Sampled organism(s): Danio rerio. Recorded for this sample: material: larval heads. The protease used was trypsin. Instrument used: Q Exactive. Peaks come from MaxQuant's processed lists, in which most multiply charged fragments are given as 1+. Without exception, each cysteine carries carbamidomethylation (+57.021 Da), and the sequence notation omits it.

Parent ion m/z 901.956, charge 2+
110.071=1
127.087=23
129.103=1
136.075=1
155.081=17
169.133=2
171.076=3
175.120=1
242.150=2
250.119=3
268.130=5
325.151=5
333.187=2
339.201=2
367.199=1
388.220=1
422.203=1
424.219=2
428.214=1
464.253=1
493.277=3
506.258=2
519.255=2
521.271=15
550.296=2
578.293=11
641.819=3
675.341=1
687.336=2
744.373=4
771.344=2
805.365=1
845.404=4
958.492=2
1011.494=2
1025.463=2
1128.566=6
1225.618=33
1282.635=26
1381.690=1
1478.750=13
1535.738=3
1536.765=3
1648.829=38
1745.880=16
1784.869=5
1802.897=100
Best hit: GPP(+15.99)GPVGPP(+15.99)GLTGPAGETGR (0.75)
Observed mass: 1801.897 Da
Marked peaks: precursor = 1802.897, y18 = 1648.829, y13 = 1225.618, y14 = 1282.635, a2 = 127.087, b2 = 155.081, y19 = 1745.880, b6 = 521.271, y16 = 1478.750, b7 = 578.293, y12 = 1128.566, b4 = 325.151, b3 = 268.130, b10 = 845.404, y8 = 744.373, y14++ = 641.819, b3-H2O = 250.119, int(P(+15.99)G) = 171.076, a6 = 493.277, y7 = 687.336, y5 = 519.255, a7 = 550.296, y3 = 333.187, b11 = 958.492, int(P(+15.99)GPVG) = 424.219, int(PP(+15.99)GPV) = 464.253, b8 = 675.341, int(P(+15.99)GPV) = 367.199, y1 = 175.120, b5 = 422.203, y15 = 1381.690